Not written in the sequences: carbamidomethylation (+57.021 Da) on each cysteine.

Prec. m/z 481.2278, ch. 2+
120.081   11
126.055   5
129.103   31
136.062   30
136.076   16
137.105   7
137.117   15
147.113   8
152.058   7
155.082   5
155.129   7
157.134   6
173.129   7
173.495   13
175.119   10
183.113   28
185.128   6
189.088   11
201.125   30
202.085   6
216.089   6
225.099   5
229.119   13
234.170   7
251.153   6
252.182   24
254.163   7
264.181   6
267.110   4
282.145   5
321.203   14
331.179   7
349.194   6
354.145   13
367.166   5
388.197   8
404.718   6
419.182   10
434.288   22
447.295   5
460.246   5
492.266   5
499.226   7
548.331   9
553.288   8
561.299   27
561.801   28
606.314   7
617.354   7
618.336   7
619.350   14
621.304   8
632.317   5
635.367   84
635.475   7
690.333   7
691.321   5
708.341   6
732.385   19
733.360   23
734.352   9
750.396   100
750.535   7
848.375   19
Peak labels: 155.129 -> y1 | 252.182 -> y2 | 419.182 -> y3 | 733.360 -> y6 | 367.166 -> y6^2+ | 848.375 -> y7 | 229.119 -> b2 | 137.117 -> y1-H2O | 234.170 -> y2-H2O | 321.203 -> y3-H3PO4 | 434.288 -> y4-H3PO4 | 548.331 -> y5-H3PO4 | 635.367 -> y6-H3PO4 | 750.396 -> y7-H3PO4 | 201.125 -> a2 | 202.085 -> SN internal | 734.352 -> y6 isotope
Interpretation: IDSNIS(ph)PK(+8)
Certainty: 99%
Modifications: phosphorylation on S6 and a heavy SILAC label on K8
Monoisotopic mass: 960.4409 Da
Cleavages seen: 5 of 7
Organism: Homo sapiens
Order not shown by the fragments: S3-I5

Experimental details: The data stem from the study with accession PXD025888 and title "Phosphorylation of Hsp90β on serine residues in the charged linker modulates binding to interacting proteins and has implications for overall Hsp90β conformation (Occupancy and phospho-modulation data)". organism=Homo sapiens. Acquisition was done on Orbitrap Fusion.